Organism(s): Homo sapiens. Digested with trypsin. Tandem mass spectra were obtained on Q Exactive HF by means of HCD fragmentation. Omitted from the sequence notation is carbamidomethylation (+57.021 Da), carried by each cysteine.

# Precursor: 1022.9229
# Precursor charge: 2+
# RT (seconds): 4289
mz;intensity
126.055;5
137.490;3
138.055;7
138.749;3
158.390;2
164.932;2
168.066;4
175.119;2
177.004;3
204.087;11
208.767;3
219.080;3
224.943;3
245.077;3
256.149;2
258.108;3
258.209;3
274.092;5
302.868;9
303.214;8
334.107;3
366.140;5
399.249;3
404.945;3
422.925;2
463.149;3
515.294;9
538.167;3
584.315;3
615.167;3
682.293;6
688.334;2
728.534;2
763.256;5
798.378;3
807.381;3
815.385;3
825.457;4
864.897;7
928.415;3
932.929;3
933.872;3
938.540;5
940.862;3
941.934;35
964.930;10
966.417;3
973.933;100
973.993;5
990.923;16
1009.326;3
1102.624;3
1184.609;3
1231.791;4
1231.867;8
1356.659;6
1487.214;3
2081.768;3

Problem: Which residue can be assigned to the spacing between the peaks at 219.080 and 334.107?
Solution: A difference of 115.027 is observed; it matches aspartate (D), residue mass 115.027.

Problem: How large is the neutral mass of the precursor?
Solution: That works out to 2043.831 Da: (m/z − 1.00728) × 2.

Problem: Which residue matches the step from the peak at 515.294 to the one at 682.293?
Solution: The spacing comes out at 166.999. That corresponds to serine (S) with phosphorylation, residue mass 166.998.

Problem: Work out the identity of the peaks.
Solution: 303.21 y2 +RK, 515.29 y4 +PD, 682.29 y5 +S[Phospho], 219.08 b2 +M[Oxidation]A, 334.11 b3 +D, 463.15 b4 +E, 763.26 b7 +QGD, 1009.33 b9 +MD, 584.32 y5-H3PO4, 825.46 y7-H3PO4, 938.54 y8-H3PO4, 1184.61 y10-H3PO4, 1356.66 y12-H3PO4, 807.38 y14-H3PO4(2+), 864.90 y15-H3PO4(2+), 940.86 b16-H2O(2+), 973.93 precursor-H3PO4(2+), 990.92 precursor-CH4SO(2+), 245.08 int. DE, 258.11 int. EQ

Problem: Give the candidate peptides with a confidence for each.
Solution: M[Oxidation]ADEQGDMDLQIS[Phospho]PDRK
Conf.: very strong, 99%
Next best: none close

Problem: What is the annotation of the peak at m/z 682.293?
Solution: The ion observed at m/z 682.293 is y5. It represents the last 5 residues (SPDRK), charge 1+.

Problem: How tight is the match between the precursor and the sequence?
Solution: The mass error is +1.6 ppm, as the calculated m/z is 1022.9212.

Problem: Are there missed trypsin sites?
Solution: 1 found, after R16.